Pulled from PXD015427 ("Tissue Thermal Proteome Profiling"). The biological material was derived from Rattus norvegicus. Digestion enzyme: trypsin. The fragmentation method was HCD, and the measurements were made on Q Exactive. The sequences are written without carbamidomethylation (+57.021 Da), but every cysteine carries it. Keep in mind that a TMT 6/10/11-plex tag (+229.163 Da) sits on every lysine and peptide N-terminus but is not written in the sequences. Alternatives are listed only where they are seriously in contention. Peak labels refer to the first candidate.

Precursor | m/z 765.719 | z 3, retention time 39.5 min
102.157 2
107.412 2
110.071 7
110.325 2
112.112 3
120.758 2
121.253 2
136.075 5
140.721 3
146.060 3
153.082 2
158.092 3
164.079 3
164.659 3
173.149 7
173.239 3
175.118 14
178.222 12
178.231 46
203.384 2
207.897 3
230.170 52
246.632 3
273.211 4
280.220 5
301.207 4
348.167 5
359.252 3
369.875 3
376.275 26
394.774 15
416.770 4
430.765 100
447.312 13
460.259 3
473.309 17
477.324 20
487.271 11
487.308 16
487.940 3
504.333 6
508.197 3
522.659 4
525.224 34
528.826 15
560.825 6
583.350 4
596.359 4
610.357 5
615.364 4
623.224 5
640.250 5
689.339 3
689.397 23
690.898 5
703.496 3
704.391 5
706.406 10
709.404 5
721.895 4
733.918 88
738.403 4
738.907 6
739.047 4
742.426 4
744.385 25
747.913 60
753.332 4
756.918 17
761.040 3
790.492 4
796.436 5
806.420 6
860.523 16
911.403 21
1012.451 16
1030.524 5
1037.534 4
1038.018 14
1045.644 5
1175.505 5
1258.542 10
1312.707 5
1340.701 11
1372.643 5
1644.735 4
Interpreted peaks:
175.118  y(1) +R
525.224  y(3) +CW(+3.99)
640.250  y(4) +D
753.332  y(5) +L
911.403  y(7) +GT
1012.451  y(8) +T
1175.505  y(9) +Y
860.523  b(4)
430.765  b(4)²⁺
487.308  b(5)²⁺ +I
560.825  b(6)²⁺ +M(+15.99)
158.092  y(1)-NH3
348.167  y(2)-NH3
508.197  y(3)-NH3
623.224  y(4)-NH3
1258.542  y(10)-CH4SO
1644.735  y(14)-CH4SO
744.385  prec-CH4SO³⁺
136.075  Imm-Y
230.170  whole tag
Peptide: KGTDIM(+15.99)YTGTLDCW(+3.99)R
Chance of being right: 0.90
Elemental formula: C93[13C]8H161N23[15N]2O31S2
Calculated monoisotopic mass: 2294.1441 Da
Explained intensity: 37%
Bonds covered: 9 of 14
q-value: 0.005
Precursor neutral mass: 2294.135 Da
Order taken from the database: K1-D4, G9-T10, C13-W14